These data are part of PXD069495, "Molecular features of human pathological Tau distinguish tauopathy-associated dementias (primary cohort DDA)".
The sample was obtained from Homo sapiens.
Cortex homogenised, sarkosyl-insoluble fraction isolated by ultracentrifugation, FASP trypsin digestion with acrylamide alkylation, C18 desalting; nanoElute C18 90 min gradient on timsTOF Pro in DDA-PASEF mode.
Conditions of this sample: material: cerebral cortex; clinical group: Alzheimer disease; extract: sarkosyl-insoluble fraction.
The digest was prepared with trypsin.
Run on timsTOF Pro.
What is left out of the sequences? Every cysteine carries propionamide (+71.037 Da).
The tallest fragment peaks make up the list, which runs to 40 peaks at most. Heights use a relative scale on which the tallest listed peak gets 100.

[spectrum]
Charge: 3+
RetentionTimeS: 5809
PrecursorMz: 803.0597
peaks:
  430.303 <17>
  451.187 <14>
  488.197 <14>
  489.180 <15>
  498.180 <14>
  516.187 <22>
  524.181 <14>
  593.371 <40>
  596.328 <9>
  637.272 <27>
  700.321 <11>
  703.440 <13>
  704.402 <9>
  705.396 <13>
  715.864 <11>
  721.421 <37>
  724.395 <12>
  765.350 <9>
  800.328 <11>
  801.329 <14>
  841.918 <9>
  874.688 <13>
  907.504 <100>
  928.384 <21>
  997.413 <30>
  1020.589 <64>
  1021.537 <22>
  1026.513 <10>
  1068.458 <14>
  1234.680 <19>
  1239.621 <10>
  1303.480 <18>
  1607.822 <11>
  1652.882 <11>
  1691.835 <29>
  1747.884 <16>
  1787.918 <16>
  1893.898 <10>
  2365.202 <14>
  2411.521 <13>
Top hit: YLCDAYQCADVIWQYGLLK 0.99
Modifications: only the fixed ones
Calculated mass: 2406.1388 Da
Mass error: +7.7 ppm
Explained intensity: 50%
Backbone bonds with an ion: 9 of 18
Species: Homo sapiens
Measured neutral mass: 2406.157 Da
Residues the ladder does not order: Y1-A5, C8-A9, D10-V11, G16-K19
Peak identities:
mz,ion
430.303,y4+
593.371,y5+
721.421,y6+
907.504,y7+
1020.589,y8+
1234.680,y10+
1607.822,y13+
637.272,b5+
800.328,b6+
928.384,b7+
704.402,y6-NH3+
489.180,QCAD internal
524.181,CDAY internal